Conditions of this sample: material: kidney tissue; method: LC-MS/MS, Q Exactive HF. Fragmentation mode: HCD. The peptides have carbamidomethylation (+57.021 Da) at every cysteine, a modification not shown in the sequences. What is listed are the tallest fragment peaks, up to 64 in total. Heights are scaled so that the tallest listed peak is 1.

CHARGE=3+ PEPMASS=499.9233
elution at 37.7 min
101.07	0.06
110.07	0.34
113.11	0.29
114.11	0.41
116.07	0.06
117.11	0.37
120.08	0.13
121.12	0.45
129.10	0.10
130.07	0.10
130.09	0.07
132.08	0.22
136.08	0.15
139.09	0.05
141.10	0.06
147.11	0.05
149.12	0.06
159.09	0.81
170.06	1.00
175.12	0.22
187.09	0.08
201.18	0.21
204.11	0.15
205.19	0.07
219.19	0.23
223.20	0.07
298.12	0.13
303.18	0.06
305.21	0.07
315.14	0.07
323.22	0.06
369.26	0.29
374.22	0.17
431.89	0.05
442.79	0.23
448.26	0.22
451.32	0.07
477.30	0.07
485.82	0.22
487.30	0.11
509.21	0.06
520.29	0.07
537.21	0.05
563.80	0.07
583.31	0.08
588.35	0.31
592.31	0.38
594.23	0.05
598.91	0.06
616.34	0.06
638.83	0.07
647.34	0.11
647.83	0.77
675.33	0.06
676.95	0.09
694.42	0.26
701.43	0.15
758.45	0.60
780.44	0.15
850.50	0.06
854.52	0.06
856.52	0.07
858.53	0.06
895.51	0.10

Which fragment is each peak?
101.07: Imm-Q
110.07: Imm-H
159.09: Imm-W
175.12: y1
298.12: b2-NH3
303.18: y2
315.14: b2
374.22: y3
448.26: y8++
487.30: y4
520.29: y10++
563.80: y11++
583.31: y12-H2O++
588.35: y5
592.31: y12++
647.34: y13-H2O++
647.83: y13-NH3++
701.43: y6
758.45: y7
895.51: y8

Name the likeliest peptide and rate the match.
WQGSGSHGLTIAQR (prob. 99%)

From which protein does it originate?
Neuroblast differentiation-associated protein AHNAK (AHNAK, Q09666), residues 15 to 28.

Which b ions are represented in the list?
b2.